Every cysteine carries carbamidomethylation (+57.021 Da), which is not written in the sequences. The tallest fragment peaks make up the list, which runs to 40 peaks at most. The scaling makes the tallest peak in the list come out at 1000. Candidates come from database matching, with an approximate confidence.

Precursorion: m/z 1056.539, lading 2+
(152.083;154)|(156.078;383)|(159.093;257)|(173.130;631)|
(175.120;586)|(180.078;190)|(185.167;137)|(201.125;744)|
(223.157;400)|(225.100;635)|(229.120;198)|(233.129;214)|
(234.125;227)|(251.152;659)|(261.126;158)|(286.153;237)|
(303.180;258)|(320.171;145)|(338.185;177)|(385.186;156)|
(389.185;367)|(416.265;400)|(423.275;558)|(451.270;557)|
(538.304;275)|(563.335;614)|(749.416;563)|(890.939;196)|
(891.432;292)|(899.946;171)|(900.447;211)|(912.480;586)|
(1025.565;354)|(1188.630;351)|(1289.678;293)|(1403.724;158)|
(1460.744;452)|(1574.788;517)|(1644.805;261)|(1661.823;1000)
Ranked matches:
1) SLLHSNGNTYLYWFLQR (confident, 99%)
Theoretical neutral mass: 2111.0589 Da
Bonds covered: 15 of 16
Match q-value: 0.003
Observed mass: 2111.063 Da
Residues whose order the peaks leave open: S1-L2
Ions assigned: W immonium (159.09); a2 (173.13); y1 (175.12); b2 (201.13); int(LH-CO) (223.16); int(HS) (225.10); int(LH) (251.15); y2-NH3 (286.15); y2 (303.18); int(LHS) (338.19); y3 (416.27); a4 (423.28); b4 (451.27); b5 (538.30); y4 (563.34); y5 (749.42); y14-H2O 2+ (890.94); y14-NH3 2+ (891.43); y14 2+ (899.95); y14 2+ iso1 (900.45); y6 (912.48); y7 (1025.57); y8 (1188.63); y9 (1289.68); y10 (1403.72); y11 (1460.74); y12 (1574.79); y13-NH3 (1644.81); y13 (1661.82)

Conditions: The proteins underwent trypsin digestion. These are HCD spectra acquired on Q Exactive.